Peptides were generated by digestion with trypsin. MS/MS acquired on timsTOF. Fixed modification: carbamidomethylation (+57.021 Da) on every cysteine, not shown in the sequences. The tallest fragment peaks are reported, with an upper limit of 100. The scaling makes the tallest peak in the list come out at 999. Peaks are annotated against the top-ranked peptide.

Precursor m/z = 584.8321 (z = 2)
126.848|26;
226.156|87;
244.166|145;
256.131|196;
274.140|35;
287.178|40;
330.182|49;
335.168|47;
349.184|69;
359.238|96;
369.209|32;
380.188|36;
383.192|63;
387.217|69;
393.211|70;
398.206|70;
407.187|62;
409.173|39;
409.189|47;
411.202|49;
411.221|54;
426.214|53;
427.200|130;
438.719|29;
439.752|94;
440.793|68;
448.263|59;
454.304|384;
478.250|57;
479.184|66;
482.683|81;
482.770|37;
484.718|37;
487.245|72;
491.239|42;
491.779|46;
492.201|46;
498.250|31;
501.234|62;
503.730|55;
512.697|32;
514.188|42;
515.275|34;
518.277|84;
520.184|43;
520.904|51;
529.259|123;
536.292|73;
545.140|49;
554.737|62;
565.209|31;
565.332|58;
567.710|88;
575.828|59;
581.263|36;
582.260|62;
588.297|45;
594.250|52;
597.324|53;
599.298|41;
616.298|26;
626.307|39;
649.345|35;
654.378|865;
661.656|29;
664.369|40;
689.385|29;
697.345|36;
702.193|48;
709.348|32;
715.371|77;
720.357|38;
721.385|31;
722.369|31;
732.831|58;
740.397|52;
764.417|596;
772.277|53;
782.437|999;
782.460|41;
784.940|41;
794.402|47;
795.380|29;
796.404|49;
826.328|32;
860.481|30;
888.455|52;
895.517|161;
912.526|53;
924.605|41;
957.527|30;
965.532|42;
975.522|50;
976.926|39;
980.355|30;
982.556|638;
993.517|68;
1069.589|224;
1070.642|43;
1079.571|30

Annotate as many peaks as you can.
{"y7": 782.437, "y6": 654.378, "y9": 982.556, "y7-H2O": 764.417, "y4": 454.304, "y10": 1069.589, "b3-H2O": 256.131, "y8": 895.517, "y2": 244.166, "y8-NH3²⁺": 439.752, "y2-H2O": 226.156, "b7": 715.371, "b4": 387.217, "precursor-H2O²⁺": 575.828, "y8²⁺": 448.263, "y5-H2O": 565.332, "internal AEPL": 411.221, "b8-H2O": 794.402, "y9²⁺": 491.779, "y9-NH3": 965.532, "y9-H2O²⁺": 482.770, "b7-H2O": 697.345, "b3": 274.140, "b5": 515.275, "b4-H2O": 369.209, "b5-NH3": 498.250, "b8-NH3": 795.380}

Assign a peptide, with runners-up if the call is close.
#1 VSSLQAEPLPK	99%

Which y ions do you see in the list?
y2, y4, y6, y7, y8, y9 and y10.

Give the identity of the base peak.
m/z 782.437 is due to y7, that is, the last 7 residues (QAEPLPK), charge 1+.

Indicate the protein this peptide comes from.
RAB3 GTPase activating non-catalytic protein subunit 2 (RAB3GAP2, A0AAA9T768), residues 917 to 927.

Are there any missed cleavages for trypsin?
It has none.